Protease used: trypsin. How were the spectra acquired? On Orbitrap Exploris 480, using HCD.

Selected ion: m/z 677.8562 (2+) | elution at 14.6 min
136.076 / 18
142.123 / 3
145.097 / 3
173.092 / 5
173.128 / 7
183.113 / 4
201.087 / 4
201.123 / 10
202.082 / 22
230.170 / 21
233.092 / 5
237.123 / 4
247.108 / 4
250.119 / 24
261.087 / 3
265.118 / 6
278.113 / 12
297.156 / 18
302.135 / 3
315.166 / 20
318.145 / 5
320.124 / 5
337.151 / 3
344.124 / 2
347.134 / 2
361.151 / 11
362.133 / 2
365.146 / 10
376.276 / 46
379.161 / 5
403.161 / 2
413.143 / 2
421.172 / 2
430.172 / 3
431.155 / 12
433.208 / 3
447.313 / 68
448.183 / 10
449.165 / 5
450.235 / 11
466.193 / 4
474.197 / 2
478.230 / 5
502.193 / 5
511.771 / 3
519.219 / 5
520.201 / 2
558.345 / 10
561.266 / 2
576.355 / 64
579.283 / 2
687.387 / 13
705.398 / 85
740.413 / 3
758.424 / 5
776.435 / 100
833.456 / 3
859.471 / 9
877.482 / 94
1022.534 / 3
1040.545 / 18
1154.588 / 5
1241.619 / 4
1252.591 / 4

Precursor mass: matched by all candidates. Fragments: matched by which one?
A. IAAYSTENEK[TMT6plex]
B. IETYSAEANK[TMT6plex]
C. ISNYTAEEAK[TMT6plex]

Choice C, ISNYTAEEAK[TMT6plex]. Matched b and y ions by option: 2 for A, 2 for B and 13 for C.

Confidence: 99%
Assignments:
  776.44 y_5
  877.48 y_6
  705.40 y_4
  447.31 y_2
  576.36 y_3
  376.28 y_1
  250.12 int NY-28
  202.08 int SN
  230.17 whole tag
  315.17 b_3
  1040.55 y_7
  136.08 Y immonium
  297.16 b_3-18
  687.39 y_4-18
  278.11 int NY
  450.24 a_4
  361.15 int NYT-18
  201.12 b_2
  558.35 y_3-18
  365.15 int SNY
  859.47 y_6-18
  173.13 a_2
  265.12 int YT
  173.09 int TA
  1154.59 y_8
  758.42 y_5-18
  379.16 int NYT
  478.23 b_4
  1241.62 y_9
  466.19 int SNYT
  247.11 int YT-18
  201.09 int AE
  183.11 b_2-18
  237.12 int YT-28
  1022.53 y_7-18
  511.77 y_7-18^2+
  145.10 int TA-28
  302.14 int TAE
  579.28 b_5
  561.27 b_5-18
  347.13 int SNY-18